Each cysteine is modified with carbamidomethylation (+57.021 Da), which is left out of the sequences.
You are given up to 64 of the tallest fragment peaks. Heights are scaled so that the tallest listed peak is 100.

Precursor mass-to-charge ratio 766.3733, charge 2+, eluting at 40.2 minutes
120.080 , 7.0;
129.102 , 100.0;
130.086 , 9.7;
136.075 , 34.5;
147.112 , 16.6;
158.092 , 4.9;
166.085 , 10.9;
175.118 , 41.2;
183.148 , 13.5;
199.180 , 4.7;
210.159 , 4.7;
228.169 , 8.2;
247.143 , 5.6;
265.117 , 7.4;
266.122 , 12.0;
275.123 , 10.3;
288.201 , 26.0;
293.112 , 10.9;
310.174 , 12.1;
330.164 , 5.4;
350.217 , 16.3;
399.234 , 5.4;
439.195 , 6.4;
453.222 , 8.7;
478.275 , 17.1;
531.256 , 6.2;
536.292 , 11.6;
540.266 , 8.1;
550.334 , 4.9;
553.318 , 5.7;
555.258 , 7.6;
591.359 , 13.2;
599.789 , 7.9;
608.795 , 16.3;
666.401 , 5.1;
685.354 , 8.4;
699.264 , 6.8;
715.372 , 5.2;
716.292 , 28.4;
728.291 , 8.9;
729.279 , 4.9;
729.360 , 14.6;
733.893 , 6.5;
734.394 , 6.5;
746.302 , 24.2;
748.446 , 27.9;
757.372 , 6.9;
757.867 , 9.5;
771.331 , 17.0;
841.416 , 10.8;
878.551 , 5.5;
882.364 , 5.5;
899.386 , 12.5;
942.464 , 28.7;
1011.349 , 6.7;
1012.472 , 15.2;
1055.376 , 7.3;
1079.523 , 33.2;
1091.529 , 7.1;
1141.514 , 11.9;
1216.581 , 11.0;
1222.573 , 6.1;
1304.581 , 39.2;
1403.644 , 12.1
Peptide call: KVYELQSENMYK
How sure: very strong, 99%
Modifications: none
Chemical formula: C68H106N16O22S
Calculated mass: 1530.7388 Da
Intensity explained: 38%
Source protein: Nebulin (Neb, A0A571BF58)
Residues: 2397-2408
Measured neutral mass: 1530.732 Da
Ions assigned: y1-H2O+ = 129.102, y1-NH3+ = 130.086, imm Y = 136.075, y1+ = 147.112, b2-H2O+ = 210.159, b2+ = 228.169, y2+ = 310.174, y4+ = 555.258, p-H2O++ = 757.372, p-NH3++ = 757.867, y6+ = 771.331, y7-NH3+ = 882.364, y7+ = 899.386, y8+ = 1012.472, b9+ = 1091.529, y9+ = 1141.514, b10+ = 1222.573, y10+ = 1304.581, y11+ = 1403.644

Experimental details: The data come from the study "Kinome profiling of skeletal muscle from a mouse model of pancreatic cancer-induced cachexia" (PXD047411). The origin of the sample is Mus musculus. Proteolysis was carried out with trypsin. Spectra were recorded on Q Exactive HF using HCD fragmentation.